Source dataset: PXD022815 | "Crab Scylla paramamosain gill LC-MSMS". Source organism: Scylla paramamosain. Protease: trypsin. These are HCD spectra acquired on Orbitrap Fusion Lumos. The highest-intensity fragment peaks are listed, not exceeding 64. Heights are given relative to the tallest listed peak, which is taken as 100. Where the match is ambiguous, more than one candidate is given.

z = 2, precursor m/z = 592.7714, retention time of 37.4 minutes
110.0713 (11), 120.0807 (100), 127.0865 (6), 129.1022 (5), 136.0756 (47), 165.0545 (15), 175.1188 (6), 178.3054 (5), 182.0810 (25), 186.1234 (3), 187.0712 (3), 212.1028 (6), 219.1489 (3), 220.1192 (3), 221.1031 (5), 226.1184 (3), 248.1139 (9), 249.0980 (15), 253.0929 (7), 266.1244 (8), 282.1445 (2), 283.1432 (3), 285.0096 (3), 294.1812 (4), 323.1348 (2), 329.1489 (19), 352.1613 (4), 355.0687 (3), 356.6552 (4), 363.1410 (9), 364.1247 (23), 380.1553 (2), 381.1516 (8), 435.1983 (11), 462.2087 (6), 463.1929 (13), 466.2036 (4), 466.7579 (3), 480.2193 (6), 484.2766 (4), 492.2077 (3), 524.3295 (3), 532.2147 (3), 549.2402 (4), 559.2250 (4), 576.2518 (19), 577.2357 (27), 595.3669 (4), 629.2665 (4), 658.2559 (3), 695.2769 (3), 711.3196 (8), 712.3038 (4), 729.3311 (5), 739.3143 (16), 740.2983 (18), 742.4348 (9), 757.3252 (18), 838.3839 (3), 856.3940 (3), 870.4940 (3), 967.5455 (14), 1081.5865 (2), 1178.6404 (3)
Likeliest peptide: QHDVNYVFY
Posterior probability: 0.99
Could also be: -
Error: -1.3 ppm
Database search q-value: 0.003
Protein match: Cryptocyanin (O3P69_003805, A0AAW0UDB6)
Protein positions: 35-43
Species: Scylla paramamosain
Peptide ends: one end was not made by the enzyme
Order not shown by the fragments: Q1-H2, N5-Y6
Fragment matches: 110.0713 Imm-H; 120.0807 Imm-F; 136.0756 Imm-Y; 182.0810 y1; 248.1139 b2-H2O; 249.0980 b2-NH3; 253.0929 int. HD; 266.1244 b2; 329.1489 y2; 352.1613 int. HDV; 363.1410 b3-H2O; 364.1247 b3-NH3; 381.1516 b3; 462.2087 b4-H2O; 463.1929 b4-NH3; 466.2036 int. HDVN; 480.2193 b4; 492.2077 int. DVNY; 576.2518 b5-H2O; 577.2357 b5-NH3; 729.3311 a6; 739.3143 b6-H2O; 740.2983 b6-NH3; 757.3252 b6; 838.3839 b7-H2O; 856.3940 b7